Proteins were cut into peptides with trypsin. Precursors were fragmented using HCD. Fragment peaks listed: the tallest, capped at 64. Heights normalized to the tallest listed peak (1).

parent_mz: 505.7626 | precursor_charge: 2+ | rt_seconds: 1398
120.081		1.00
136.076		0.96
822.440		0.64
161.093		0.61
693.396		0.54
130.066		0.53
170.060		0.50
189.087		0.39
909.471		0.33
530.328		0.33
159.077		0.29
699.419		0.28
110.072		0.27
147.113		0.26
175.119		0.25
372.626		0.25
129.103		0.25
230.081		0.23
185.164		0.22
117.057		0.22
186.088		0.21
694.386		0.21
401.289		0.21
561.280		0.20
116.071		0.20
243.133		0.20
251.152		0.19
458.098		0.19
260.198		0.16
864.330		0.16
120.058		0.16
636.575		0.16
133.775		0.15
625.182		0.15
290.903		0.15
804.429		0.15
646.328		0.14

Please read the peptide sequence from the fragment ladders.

Precursor m/z 505.7626 at 2+ works out to 1009.511 Da neutral mass.

y series, C-terminal end first, starting from the mass of water plus a proton (19.018):
y1 175.119: +156.101 = R
y3 401.289: +226.170 = tentatively L/I + L/I
y4 530.328: +129.039 = E
y5 693.396: +163.068 = Y
y6 822.440: +129.044 = E
y7 909.471: +87.031 = S
Whole peptide (MH+) minus the last y ion: 101.05 = T

That gives TSEYE<226.170>R; these steps do not settle the rest.

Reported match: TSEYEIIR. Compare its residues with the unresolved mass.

II accounts for the 226.170 gap (calc. 226.168).
Its calculated mass is 1009.508 Da, and the precursor gives 1009.511.

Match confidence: 99%
Matched peaks: 136.08: imm. Y, 161.09: a2, 175.12: y1, 189.09: b2, 401.29: y3, 530.33: y4, 693.40: y5, 804.43: y6-H2O, 822.44: y6, 909.47: y7